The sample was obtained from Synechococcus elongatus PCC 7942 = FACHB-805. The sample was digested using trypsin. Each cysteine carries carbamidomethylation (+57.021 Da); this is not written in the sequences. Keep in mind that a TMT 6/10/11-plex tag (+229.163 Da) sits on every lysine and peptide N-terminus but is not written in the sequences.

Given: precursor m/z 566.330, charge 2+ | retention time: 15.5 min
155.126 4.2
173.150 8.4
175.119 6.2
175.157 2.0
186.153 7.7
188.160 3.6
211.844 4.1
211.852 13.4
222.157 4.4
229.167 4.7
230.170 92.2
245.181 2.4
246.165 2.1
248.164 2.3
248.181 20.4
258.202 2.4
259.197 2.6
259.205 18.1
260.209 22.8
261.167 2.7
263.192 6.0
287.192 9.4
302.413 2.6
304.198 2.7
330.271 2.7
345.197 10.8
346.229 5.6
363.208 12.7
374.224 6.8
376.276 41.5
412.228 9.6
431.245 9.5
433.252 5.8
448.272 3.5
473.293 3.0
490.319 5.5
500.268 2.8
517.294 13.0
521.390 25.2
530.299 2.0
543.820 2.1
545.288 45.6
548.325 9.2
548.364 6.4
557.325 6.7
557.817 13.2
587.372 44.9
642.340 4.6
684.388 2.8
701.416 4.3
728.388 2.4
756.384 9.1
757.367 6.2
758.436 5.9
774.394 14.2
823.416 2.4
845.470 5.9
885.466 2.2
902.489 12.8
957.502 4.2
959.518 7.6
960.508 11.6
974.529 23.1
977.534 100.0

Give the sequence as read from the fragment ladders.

The precursor is at m/z 566.330, its charge is 2+, and its neutral mass is 1130.645 Da.

The y series goes from the C-terminus, and its starting value is water plus a proton (19.018):
y1 376.276: +357.258 = K(+229.16)
y2 490.319: +114.043 = N
y3 587.372: +97.053 = P
y4 701.416: +114.044 = N
y5 758.436: +57.020 = G
y6 845.470: +87.034 = S
From the final y ion to the whole peptide (MH+): 286.18 = G with the terminal +229.16

The b ladder begins at 1.007 (a proton) and is read from the N-terminus:
b1 287.192: +286.185 = G with the terminal +229.16
b2 374.224: +87.032 = S
b3 431.245: +57.021 = G
b4 545.288: +114.043 = N
b5 642.340: +97.052 = P
b6 756.384: +114.044 = N
Interval from the last b ion to the full peptide (MH+ less H2O): 357.26 = K(+229.16)

Sequence matched: GSGNPNK (theoretical mass 1130.645 Da).

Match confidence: 99%
Peak annotations: 376.276 is y1 +K, 490.319 is y2 +N, 587.372 is y3 +P, 701.416 is y4 +N, 758.436 is y5 +G, 845.470 is y6 +S, 287.192 is b1 +G, 374.224 is b2 +S, 431.245 is b3 +G, 545.288 is b4 +N, 642.340 is b5 +P, 756.384 is b6 +N, 473.293 is y2-NH3, 684.388 is y4-NH3, 259.197 is a1, 346.229 is a2, 517.294 is a4, 728.388 is a6, 557.325 is precursor-H2O^2, 557.817 is precursor-NH3^2, 230.170 is intact tag